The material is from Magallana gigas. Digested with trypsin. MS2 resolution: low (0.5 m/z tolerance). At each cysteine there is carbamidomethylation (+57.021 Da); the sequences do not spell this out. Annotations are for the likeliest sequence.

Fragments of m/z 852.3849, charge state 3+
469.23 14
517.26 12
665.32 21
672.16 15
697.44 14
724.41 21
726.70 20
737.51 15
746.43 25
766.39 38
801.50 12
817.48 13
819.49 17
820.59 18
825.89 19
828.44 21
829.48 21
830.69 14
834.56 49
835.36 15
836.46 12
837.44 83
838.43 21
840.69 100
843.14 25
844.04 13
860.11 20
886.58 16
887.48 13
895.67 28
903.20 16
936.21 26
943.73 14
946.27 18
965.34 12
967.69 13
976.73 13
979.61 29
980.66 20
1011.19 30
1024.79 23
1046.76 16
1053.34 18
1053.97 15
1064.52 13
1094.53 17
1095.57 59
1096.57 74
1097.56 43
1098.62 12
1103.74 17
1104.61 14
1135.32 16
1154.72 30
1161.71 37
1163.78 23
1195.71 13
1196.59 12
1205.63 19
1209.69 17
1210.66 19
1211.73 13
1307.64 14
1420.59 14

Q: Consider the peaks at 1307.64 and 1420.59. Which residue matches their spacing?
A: The gap is 112.95, which matches leucine or isoleucine (L/I), residue mass 113.08.

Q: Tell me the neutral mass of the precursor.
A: 2554.133 Da. Working: subtract the proton mass 1.00728 from the m/z, then multiply by 3.

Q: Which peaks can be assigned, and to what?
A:
665.32	y6
766.39	y7 +T
837.44	y8 +A
1064.52	y10 +QV
976.73	y18^2
1163.78	y22^2
517.26	b5
965.34	b9
1307.64	b12 +NDI
1420.59	b13 +L
746.43	b14^2 +A
860.11	b16^2 +QV
895.67	b17^2 +A
946.27	b18^2 +T
1161.71	b22^2
1011.19	y19-H2O^2
1154.72	y22-H2O^2
737.51	b14-H2O^2
801.50	b15-H2O^2
886.58	b17-H2O^2
838.43	y8+i

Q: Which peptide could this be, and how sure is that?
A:
#1 NDTDASETMNDILAQVATNTDTSK | 99%

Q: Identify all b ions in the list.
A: b5, b9, b12, b13, b14, b16, b17, b18 and b22.